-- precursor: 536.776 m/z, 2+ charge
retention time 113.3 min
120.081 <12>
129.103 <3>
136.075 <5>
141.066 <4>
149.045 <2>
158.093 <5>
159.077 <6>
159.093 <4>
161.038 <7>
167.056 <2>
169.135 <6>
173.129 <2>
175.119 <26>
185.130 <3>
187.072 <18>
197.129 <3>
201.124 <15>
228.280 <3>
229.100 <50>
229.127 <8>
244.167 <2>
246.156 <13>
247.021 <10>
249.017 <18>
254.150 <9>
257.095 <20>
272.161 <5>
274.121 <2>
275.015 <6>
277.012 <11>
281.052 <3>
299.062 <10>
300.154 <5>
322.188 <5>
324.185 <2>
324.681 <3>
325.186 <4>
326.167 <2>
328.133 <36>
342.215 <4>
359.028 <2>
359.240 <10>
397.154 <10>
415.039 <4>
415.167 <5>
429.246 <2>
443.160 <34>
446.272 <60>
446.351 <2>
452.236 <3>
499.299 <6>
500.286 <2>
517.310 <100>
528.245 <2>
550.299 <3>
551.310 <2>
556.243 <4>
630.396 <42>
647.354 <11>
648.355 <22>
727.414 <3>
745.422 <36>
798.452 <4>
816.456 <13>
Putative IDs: {"C(+39.99)IADLASLAR": 0.75}
Observed mass: 1071.537 Da
Assignments:
141.066,internal AS-H2O
158.093,y1-NH3
159.077,internal AS
173.129,internal SL-CO
175.119,y1
185.130,internal IA
187.072,internal AD
201.124,internal SL
229.100,a2
229.127,y2-NH3
246.156,y2
254.150,internal LAS-H2O
257.095,b2
272.161,internal LAS
300.154,internal IAD
328.133,b3
342.215,y3-NH3
359.240,y3
415.167,a4
429.246,y4-NH3
443.160,b4
446.272,y4
499.299,y5-H2O
500.286,y5-NH3
517.310,y5
528.245,a5
556.243,b5
630.396,y6
727.414,y7-H2O
745.422,y7
798.452,y8-H2O
816.456,y8

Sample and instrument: The sample was taken from Bombyx mori. Recorded for this sample: material: whole animal; time: egg, freshly laid (white); stage: egg. Proteolytic enzyme: trypsin. Recorded with HCD fragmentation (instrument: Orbitrap Exploris 480).